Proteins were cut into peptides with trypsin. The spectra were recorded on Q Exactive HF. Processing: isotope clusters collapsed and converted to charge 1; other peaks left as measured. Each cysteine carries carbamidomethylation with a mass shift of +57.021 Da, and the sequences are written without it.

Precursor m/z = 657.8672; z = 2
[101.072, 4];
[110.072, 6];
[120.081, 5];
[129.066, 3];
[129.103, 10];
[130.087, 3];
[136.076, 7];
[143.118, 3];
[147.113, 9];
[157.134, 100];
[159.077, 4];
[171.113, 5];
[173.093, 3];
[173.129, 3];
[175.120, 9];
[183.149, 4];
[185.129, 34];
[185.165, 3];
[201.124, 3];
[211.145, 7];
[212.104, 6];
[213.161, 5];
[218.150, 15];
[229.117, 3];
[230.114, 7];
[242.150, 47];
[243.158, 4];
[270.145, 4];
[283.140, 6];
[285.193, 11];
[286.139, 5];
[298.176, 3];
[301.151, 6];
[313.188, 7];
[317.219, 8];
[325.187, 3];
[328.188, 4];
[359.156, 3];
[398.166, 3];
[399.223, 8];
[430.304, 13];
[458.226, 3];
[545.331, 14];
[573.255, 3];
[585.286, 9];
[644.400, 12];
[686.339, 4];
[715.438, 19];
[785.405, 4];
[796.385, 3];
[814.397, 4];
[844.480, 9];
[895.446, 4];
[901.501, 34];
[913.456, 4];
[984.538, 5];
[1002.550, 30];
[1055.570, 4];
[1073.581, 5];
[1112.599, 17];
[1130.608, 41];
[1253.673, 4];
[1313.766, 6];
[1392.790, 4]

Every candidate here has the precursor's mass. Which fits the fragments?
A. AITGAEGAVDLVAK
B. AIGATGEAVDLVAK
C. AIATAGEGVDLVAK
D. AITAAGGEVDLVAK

B - AIGATGEAVDLVAK. Count of matched b and y ions: 10 for A, 15 for B, 8 for C and 8 for D.

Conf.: almost certain
Interpreted peaks:
| m/z | ion |
|---|---|
| 147.113 | y_1 |
| 218.150 | y_2 |
| 317.219 | y_3 |
| 430.304 | y_4 |
| 545.331 | y_5 |
| 644.400 | y_6 |
| 715.438 | y_7 |
| 844.480 | y_8 |
| 901.501 | y_9 |
| 1002.550 | y_10 |
| 1073.581 | y_11 |
| 1130.608 | y_12 |
| 185.129 | b_2 |
| 242.150 | b_3 |
| 313.188 | b_4 |
| 129.103 | y_1-18 |
| 130.087 | y_1-17 |
| 201.124 | y_2-17 |
| 984.538 | y_10-18 |
| 1055.570 | y_11-18 |
| 1112.599 | y_12-18 |
| 157.134 | a_2 |
| 285.193 | a_4 |
| 101.072 | int. GA-28 |
| 129.066 | int. GA |
| 143.118 | int. IG-28 |
| 159.077 | int. TG |
| 171.113 | int. IG |
| 173.093 | int. AT |
| 185.165 | int. LV-28 |
| 212.104 | int. GAT-18 |
| 213.161 | int. LV |
| 229.117 | int. DL |
| 230.114 | int. GAT |
| 286.139 | int. AVD |
| 328.188 | int. VDL |
| 359.156 | int. ATGE |
| 399.223 | int. AVDL |